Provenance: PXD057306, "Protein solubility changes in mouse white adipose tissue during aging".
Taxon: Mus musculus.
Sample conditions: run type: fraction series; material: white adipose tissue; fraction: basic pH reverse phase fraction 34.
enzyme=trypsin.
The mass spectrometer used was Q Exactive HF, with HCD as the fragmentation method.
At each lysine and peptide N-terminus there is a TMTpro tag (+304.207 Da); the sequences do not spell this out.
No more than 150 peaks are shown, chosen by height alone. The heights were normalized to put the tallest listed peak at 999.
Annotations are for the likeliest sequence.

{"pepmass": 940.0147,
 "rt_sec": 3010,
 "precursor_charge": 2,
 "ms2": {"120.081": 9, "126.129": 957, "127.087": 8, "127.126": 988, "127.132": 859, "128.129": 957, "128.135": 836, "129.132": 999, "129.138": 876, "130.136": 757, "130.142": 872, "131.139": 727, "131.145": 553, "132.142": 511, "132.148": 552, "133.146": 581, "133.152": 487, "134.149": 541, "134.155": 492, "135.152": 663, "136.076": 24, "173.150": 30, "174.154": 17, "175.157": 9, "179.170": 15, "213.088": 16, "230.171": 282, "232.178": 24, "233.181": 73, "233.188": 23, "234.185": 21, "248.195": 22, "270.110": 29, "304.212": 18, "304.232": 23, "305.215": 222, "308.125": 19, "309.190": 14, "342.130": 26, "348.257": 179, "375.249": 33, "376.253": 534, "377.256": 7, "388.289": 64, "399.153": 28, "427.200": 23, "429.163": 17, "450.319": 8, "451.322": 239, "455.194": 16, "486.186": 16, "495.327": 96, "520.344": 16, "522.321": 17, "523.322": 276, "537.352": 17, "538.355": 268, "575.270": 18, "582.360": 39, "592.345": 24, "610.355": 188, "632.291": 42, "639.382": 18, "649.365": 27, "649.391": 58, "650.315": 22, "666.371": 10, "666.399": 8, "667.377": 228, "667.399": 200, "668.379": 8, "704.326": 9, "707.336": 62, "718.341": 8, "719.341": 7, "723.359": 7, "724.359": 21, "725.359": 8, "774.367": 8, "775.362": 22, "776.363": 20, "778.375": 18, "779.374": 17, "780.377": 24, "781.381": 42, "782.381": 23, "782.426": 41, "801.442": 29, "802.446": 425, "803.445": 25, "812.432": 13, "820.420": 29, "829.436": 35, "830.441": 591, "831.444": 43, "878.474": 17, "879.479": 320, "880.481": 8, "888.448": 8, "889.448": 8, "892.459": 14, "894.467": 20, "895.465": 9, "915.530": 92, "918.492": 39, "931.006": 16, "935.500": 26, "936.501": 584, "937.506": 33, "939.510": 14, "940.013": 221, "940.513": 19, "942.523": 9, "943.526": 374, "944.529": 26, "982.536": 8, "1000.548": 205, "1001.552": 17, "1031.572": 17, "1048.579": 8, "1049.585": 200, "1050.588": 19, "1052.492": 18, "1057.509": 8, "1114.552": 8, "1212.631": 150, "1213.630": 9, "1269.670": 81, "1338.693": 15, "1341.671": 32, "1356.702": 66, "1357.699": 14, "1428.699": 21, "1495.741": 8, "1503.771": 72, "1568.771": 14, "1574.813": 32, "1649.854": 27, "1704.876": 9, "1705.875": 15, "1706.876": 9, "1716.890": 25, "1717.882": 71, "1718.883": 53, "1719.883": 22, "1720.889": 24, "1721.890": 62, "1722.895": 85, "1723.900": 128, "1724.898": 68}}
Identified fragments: 451.322 y(1) | 538.355 y(2) | 667.399 y(3) | 782.426 y(4) | 879.479 y(5) | 936.501 y(6) | 1049.585 y(7) | 1269.670 y(9) | 1356.702 y(10) | 1503.771 y(11) | 376.253 b(1) | 523.322 b(2) | 610.355 b(3) | 667.377 b(4) | 830.441 b(5) | 943.526 b(6) | 1000.548 b(7) | 1212.631 b(9) | 1341.671 b(10) | 1428.699 b(11) | 520.344 y(2)-18 | 649.391 y(3)-18 | 918.492 y(6)-18 | 1031.572 y(7)-18 | 1338.693 y(10)-18 | 592.345 b(3)-18 | 649.365 b(4)-18 | 812.432 b(5)-18 | 982.536 b(7)-18 | 348.257 a(1) | 495.327 a(2) | 582.360 a(3) | 639.382 a(4) | 802.446 a(5) | 915.530 a(6) | 931.006 precursor-18(2+) | 940.013 precursor(2+) | 213.088 PD internal | 270.110 GPD internal | 308.125 SGY internal | 342.130 PDE internal | 399.153 GPDE internal | 429.163 PDES internal | 455.194 FSGY internal | 120.081 immonium F | 136.076 immonium Y | 305.215 intact tag | 126.129 reporter | 127.126 reporter | 127.132 reporter | 128.129 reporter | 128.135 reporter | 129.132 reporter | 129.138 reporter | 130.136 reporter | 130.142 reporter | 131.139 reporter | 131.145 reporter | 132.142 reporter | 132.148 reporter | 133.146 reporter | 133.152 reporter | 134.149 reporter | 134.155 reporter | 135.152 reporter | 377.256 b(1) 13C | 668.379 b(4) 13C | 803.445 a(5) 13C | 831.444 b(5) 13C | 880.481 y(5) 13C | 937.506 y(6) 13C | 940.513 precursor(2+) 13C | 944.529 b(6) 13C | 1001.552 b(7) 13C | 1050.588 y(7) 13C | 1213.630 b(9) 13C | 1357.699 y(10) 13C
Peptide call: AFSGYLGPDESK - very high
Modified residues: only the fixed ones | Error: +6.8 ppm | Intensity explained: 91% | Bonds covered: 11 of 11 | Species: Mus musculus | Measured neutral mass: 1878.015 Da